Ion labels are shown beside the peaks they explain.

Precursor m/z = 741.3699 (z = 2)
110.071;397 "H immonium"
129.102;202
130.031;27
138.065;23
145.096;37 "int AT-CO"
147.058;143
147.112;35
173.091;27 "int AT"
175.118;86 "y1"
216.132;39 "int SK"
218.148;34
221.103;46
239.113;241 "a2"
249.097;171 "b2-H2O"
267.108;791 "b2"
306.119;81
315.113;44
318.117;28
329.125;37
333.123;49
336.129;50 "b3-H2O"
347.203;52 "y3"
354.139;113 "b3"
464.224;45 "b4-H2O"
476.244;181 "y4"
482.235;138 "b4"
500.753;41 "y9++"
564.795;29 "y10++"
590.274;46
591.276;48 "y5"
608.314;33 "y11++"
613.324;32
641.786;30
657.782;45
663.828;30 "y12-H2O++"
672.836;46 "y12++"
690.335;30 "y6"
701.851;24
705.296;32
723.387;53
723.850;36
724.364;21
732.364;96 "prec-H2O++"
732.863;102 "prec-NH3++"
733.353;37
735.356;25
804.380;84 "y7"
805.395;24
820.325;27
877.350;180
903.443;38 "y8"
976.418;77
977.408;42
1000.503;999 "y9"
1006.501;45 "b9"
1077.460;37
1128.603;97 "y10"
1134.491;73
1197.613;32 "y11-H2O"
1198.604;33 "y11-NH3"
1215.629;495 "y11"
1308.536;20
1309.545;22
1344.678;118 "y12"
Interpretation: HESKPVNVDEATR (confidence 0.99)
Calculated monoisotopic mass: 1480.7270 Da
Precursor error: -1.2 ppm
Matched intensity: 74%
Source protein: Ribosomal biogenesis factor (RBIS, Q8N0T1)
Position in protein: 83-95
Protein's organism: Homo sapiens
Residues the ladder does not order: A11-T12

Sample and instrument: The sample under study is from Homo sapiens. The peptides result from digestion with trypsin. Instrument: Orbitrap Exploris 480, HCD.